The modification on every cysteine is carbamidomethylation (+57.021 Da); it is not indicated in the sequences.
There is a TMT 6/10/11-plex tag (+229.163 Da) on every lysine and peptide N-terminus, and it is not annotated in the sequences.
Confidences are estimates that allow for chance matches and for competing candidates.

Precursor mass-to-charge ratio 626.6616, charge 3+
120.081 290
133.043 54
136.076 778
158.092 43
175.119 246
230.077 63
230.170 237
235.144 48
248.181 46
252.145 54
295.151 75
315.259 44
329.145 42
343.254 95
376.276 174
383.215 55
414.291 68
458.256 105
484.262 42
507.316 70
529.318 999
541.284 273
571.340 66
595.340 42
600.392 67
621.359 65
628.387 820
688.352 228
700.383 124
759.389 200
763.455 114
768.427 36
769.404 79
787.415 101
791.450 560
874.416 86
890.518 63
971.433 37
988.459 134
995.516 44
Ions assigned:
* 175.119 = y1 +R
* 383.215 = y3 +AH
* 484.262 = y4 +T
* 541.284 = y5 +G
* 688.352 = y6 +F
* 759.389 = y7 +A
* 874.416 = y8 +D
* 988.459 = y9 +N
* 343.254 = b1 +L
* 628.387 = b4 +GDI
* 791.450 = b5 +Y
* 890.518 = b6 +V
* 158.092 = y1-NH3
* 295.151 = y2-NH3
* 971.433 = y9-NH3
* 315.259 = a1
* 600.392 = a4
* 763.455 = a5
* 230.077 = internal ND
* 329.145 = internal VND
* 120.081 = imm F
* 136.076 = imm Y
* 230.170 = intact tag
Peptide call: LGDIYVNDAFGTAHR
Probability: 99%
Modified residues: only the fixed ones; Mass error: -0.3 ppm; Matched intensity: 68%; Bonds covered: 11 of 14; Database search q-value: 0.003; Order not shown by the fragments: G2-I4, A13-H14

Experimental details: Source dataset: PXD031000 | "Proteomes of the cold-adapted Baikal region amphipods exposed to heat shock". Experimental condition: organism: Eulimnogammarus verrucosus; material: whole body; mixed conditions: heat shock (24.6 °C, 24 h), control 6 °C before and after exposition, pooled reference. Enzyme used for proteolysis: trypsin. Analysis was carried out on Q Exactive. Where isotope peaks gave a fragment's charge, it was converted to its singly charged m/z.